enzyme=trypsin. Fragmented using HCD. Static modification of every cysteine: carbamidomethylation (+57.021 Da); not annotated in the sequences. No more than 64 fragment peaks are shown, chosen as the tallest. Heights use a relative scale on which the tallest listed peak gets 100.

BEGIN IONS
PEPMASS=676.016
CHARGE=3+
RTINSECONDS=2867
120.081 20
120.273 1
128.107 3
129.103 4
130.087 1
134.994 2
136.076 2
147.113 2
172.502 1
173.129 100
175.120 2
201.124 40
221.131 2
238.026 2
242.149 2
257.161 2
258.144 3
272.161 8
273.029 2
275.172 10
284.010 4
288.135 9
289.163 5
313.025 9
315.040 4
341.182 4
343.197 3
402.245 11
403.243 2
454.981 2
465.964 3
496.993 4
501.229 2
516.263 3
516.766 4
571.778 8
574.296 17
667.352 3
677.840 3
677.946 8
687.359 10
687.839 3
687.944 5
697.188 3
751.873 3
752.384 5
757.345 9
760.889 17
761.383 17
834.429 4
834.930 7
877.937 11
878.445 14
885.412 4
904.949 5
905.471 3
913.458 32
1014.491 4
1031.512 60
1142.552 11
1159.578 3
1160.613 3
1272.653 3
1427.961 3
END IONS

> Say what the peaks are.
y1 +K: 147.113
y2 +Q: 275.172
y10: 1031.512
y10^2: 516.263
y11 +Q: 1159.578
y12 +L: 1272.653
y13^2 +T: 687.359
y14^2 +F: 760.889
y15^2 +F: 834.429
y16^2 +S: 877.937
y17^2 +A: 913.458
b2 +SI: 201.124
b3 +A: 272.161
y1-H2O: 129.103
y1-NH3: 130.087
y2-H2O: 257.161
y2-NH3: 258.144
y10-NH3: 1014.491
y11-NH3: 1142.552
y11-NH3^2: 571.778
y14-H2O^2: 751.873
y14-NH3^2: 752.384
y17-NH3^2: 904.949
b4-H2O: 341.182
a2: 173.129
int(LQ): 242.149
int(TLQ): 343.197
immonium F: 120.081
y15^2 13C: 834.930
y16^2 13C: 878.445

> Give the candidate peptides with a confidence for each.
{"SIASFFTLQPGKTNGSDQK": "confident, 99%"}

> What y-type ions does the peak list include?
y1, y2, y10, y11, y12, y13, y14, y15, y16 and y17.

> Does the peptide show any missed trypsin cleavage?
Missed cleavage count: 1; located after K12.